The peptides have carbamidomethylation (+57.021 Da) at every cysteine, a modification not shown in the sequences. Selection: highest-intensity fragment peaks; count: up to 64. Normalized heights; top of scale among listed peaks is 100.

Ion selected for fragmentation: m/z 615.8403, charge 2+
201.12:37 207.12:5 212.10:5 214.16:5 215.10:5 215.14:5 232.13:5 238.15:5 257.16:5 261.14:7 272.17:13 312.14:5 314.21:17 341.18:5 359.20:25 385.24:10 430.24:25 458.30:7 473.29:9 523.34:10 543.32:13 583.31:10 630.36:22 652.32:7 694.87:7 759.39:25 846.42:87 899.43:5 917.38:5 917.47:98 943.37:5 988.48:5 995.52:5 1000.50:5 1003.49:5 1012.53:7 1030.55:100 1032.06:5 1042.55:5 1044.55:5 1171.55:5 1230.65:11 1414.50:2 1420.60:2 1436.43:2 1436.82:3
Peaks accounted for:
| m/z | ion |
|---|---|
| 1030.55 | y_10 |
| 917.47 | y_9 |
| 846.42 | y_8 |
| 201.12 | b_2 |
| 430.24 | y_4 |
| 759.39 | y_7 |
| 359.20 | y_3 |
| 630.36 | y_6 |
| 314.21 | b_3 |
| 543.32 | y_5 |
| 272.17 | y_2 |
| 583.31 | b_6-18 |
| 385.24 | b_4 |
| 1012.53 | y_10-18 |
Candidates, best first:
1. TVLASESLASPR - almost certain
Modifications: none; Molecular formula: C52H91N15O19; Calculated monoisotopic mass: 1229.6616 Da; Precursor error: +3.6 ppm; Intensity explained: 74%; Cleavages seen: 9 of 11; Neutral mass: 1229.666 Da; Order not shown by the fragments: T1-V2, P11-R12

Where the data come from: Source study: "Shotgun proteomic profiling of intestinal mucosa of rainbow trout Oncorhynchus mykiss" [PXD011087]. Derived from Oncorhynchus mykiss. Recorded for this sample: material: posterior intestinal mucosa; treatment: Yersinia ruckeri biotype 2 (A7959-11) bath exposure; time: 3 days post exposure; extract: FASP tryptic digest. The proteins underwent trypsin digestion. Spectra from TripleTOF 5600.